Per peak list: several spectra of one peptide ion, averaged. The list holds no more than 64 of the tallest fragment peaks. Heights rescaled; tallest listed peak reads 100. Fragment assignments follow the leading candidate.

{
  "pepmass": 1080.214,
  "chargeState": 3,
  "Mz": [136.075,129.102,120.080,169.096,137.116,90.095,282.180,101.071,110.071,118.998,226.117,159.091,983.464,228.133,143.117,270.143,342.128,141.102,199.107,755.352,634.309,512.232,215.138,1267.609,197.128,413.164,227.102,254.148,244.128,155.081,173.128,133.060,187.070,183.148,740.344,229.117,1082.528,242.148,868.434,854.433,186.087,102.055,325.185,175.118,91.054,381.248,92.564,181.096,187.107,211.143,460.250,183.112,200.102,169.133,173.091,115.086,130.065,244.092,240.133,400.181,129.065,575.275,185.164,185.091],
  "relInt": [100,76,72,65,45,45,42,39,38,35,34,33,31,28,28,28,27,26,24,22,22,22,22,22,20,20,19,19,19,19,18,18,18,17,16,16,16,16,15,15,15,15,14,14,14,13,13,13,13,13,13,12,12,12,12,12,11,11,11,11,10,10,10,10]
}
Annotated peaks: y1 = 133.060 | y4 = 460.250 | y5 = 575.275 | b2 = 244.128 | b7 = 755.352 | b8 = 868.434 | b9 = 983.464 | b10 = 1082.528 | b12 = 1267.609 | b12^2 = 634.309 | y2-H2O = 186.087 | y2-NH3 = 187.070 | b2-H2O = 226.117 | b2-NH3 = 227.102 | imm Q = 101.071 | imm E = 102.055
Peptide call: DKPEDAVLDVQGIATVTPAIVQACTQDKQAN
Conf.: 90%
Chemical formula: C137H228N38O50S
Monoisotopic mass: 3237.6187 Da
Matched intensity: 22%
Bond coverage: 9 of 30
From protein: Acid stress chaperone HdeA (hdeA, P0AES9)
Position in protein: 64-94
Order taken from the database: D1-K2, P3-V7, Q11-G12, I13-Q26, K28-A30

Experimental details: Sample species: Escherichia coli. Method used for fragmentation: HCD.